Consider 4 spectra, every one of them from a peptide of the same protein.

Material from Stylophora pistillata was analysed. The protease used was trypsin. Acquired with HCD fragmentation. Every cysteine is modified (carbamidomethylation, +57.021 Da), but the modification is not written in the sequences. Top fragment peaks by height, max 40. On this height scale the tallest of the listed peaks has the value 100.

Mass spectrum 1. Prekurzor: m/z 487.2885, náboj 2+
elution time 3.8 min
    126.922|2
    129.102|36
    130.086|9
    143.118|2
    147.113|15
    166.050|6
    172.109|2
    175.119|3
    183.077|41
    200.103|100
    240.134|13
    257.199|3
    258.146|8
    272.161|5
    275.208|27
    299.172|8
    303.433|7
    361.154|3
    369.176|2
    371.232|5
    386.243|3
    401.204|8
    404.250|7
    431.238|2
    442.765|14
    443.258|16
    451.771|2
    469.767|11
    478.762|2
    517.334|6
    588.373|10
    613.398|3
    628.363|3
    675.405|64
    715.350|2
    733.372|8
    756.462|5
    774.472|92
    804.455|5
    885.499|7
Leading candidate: AQVSALEKK
Est. probability: 99%
Fragment matches: 147.113 [y1] | 275.208 [y2] | 404.250 [y3] | 517.334 [y4] | 588.373 [y5] | 675.405 [y6] | 774.472 [y7] | 451.771 [y8(2+)] | 200.103 [b2] | 299.172 [b3] | 129.102 [y1-H2O] | 130.086 [y1-NH3] | 257.199 [y2-H2O] | 386.243 [y3-H2O] | 756.462 [y7-H2O] | 885.499 [y8-NH3] | 442.765 [y8-H2O(2+)] | 443.258 [y8-NH3(2+)] | 183.077 [b2-NH3] | 369.176 [b4-NH3] | 172.109 [a2] | 240.134 [int. EK-H2O] | 258.146 [int. EK] | 272.161 [int. SAL] | 371.232 [int. LEK] | 401.204 [int. SALE]

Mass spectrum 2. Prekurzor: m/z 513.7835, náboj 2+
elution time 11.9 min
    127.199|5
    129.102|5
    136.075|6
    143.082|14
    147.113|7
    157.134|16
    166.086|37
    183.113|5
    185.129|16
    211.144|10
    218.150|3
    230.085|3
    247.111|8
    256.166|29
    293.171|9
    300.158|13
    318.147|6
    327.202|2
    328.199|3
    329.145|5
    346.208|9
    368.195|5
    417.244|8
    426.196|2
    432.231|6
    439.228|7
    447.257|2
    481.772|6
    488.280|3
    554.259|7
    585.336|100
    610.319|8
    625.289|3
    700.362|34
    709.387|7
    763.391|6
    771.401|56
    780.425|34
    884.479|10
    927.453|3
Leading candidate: AAIADPAAQAK
Est. probability: 99%
Fragment matches: 147.113 [y1] | 218.150 [y2] | 346.208 [y3] | 417.244 [y4] | 488.280 [y5] | 585.336 [y6] | 293.171 [y6(2+)] | 700.362 [y7] | 771.401 [y8] | 884.479 [y9] | 143.082 [b2] | 256.166 [b3] | 327.202 [b4] | 610.319 [b7] | 129.102 [y1-H2O] | 328.199 [y3-H2O] | 157.134 [int. AI-CO] | 185.129 [int. AI] | 300.158 [int. IAD] | 368.195 [int. PAAQ] | 439.228 [int. PAAQA]
Apparently also in the isolation window: VM(ox)AVYNSVK (2+, m/z 513.77): 247.111 [b2] | 318.147 [b3] | 447.257 [y4] | 709.387 [y6] | 780.425 [y7]

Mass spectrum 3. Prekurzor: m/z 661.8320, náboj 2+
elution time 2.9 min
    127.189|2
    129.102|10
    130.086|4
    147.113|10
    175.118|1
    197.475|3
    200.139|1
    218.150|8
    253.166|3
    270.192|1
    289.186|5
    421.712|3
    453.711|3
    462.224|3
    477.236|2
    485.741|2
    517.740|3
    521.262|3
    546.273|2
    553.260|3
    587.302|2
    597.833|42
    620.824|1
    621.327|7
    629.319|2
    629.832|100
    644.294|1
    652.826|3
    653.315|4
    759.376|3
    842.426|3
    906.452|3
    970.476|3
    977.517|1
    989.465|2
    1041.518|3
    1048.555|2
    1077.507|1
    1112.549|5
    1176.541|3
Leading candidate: LRM(ox)EVNM(ox)QAAK
Est. probability: 99%
Fragment matches: 147.113 [y1] | 218.150 [y2] | 289.186 [y3] | 270.192 [b2] | 546.273 [b4] | 759.376 [b6] | 453.711 [b7(2+)] | 517.740 [b8(2+)] | 553.260 [b9(2+)] | 1176.541 [b10] | 129.102 [y1-H2O] | 130.086 [y1-NH3] | 200.139 [y2-H2O] | 989.465 [y9-CH4SO] | 253.166 [b2-NH3] | 970.476 [b8-CH4SO] | 1041.518 [b9-CH4SO] | 1112.549 [b10-CH4SO] | 629.832 [parent-CH4SO(2+)] | 652.826 [parent-H2O(2+)] | 653.315 [parent-NH3(2+)]

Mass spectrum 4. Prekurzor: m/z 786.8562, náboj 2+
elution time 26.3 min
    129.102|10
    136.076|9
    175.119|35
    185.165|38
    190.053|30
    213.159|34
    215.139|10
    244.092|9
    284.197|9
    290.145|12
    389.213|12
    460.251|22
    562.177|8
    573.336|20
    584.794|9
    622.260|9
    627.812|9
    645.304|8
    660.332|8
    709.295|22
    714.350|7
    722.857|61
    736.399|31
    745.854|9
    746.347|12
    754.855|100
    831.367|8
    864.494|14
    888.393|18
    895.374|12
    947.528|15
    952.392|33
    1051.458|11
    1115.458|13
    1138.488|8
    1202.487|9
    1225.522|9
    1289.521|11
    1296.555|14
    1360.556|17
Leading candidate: (ac)-M(ox)ENEM(ox)KYLAVDR
Est. probability: 99%
Fragment matches: 175.119 [y1] | 290.145 [y2] | 389.213 [y3] | 460.251 [y4] | 573.336 [y5] | 736.399 [y6] | 864.494 [y7] | 627.812 [y10(2+)] | 190.053 [b1] | 562.177 [b4] | 947.528 [y8-CH4SO] | 754.855 [parent-CH4SO(2+)] | 284.197 [int. LAV] | 136.076 [imm(Y)]

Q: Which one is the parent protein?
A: Myosin-10 (Myh10, A0A2B4SU04).